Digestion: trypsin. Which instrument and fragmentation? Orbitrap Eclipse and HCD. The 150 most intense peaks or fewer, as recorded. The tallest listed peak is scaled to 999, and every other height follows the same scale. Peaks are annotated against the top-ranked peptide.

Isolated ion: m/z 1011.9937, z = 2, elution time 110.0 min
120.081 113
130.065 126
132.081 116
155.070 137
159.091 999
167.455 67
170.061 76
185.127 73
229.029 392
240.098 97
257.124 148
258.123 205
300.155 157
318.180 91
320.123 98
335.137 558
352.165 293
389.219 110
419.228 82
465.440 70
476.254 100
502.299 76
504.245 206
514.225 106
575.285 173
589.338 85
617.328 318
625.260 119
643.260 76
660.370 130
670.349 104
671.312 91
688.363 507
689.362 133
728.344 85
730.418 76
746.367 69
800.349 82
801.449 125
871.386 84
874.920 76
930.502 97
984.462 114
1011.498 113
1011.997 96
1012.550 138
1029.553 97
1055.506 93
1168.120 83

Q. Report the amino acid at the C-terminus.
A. Phenylalanine (F).

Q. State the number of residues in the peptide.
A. Residue count: 18.

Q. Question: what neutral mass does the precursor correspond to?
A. 2021.973 Da = 2 × (m/z − 1.00728).

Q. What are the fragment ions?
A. 159.091 = immonium W; 688.363 = b(7); 617.328 = b(6); 352.165 = y(2); 504.245 = b(5); 258.123 = AW internal; 300.155 = b(3); 257.124 = QQ internal; 689.362 = b(7) isotope; 660.370 = a(7); 801.449 = b(8); 120.081 = immonium F; 389.219 = FGLA internal; 670.349 = b(7)-H2O; 320.123 = DFG internal; 930.502 = b(9); 1029.553 = b(10); 1011.997 = precursor++; 318.180 = FGL internal; 185.127 = b(2)

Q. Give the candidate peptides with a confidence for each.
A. LADFGLAIEVEGEQQAWF (confident)

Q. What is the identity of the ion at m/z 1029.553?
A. The m/z 1029.553 peak is b(10), meaning the first 10 residues (LADFGLAIEV), charge 1+.

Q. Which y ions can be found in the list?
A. y2.

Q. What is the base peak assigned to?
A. The ion immonium W accounts for m/z 159.091: the immonium ion of tryptophan.

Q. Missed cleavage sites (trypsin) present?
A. Zero.